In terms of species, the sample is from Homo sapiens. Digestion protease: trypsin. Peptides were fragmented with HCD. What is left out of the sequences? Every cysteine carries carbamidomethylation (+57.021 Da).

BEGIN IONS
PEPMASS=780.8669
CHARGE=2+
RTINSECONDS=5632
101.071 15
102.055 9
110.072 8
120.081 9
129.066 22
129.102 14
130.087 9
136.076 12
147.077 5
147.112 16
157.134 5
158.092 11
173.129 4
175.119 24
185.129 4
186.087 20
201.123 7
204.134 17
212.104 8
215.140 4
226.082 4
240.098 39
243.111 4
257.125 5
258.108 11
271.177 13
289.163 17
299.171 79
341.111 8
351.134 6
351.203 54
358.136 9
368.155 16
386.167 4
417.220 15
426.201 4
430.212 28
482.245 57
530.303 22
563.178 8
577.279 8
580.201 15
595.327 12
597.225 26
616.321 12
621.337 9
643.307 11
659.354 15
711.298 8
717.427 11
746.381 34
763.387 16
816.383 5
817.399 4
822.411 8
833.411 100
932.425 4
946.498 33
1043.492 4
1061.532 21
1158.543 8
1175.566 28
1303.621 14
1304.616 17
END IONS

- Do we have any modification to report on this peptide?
  The answer is no.

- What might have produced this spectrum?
  * EQQNDISSELQNR	0.99

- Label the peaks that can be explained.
  101.071 is imm(Q), 102.055 is a1, 158.092 is y1-NH3, 173.129 is internal IS-CO, 175.119 is y1, 201.123 is internal IS, 240.098 is b2-H2O, 243.111 is internal QN, 257.125 is internal QQ, 258.108 is b2, 289.163 is y2, 358.136 is internal QND, 368.155 is b3-H2O, 386.167 is b3, 417.220 is y3, 530.303 is y4, 597.225 is b5-H2O, 643.307 is y11-H2O++, 659.354 is y5, 711.298 is b6-NH3, 746.381 is y6, 816.383 is y7-NH3, 833.411 is y7, 946.498 is y8, 1061.532 is y9, 1158.543 is y10-NH3, 1175.566 is y10, 1303.621 is y11, 1304.616 is y11 M+1

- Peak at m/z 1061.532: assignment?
  At m/z 1061.532: y9, corresponding to the last 9 residues (DISSELQNR), charge 1+.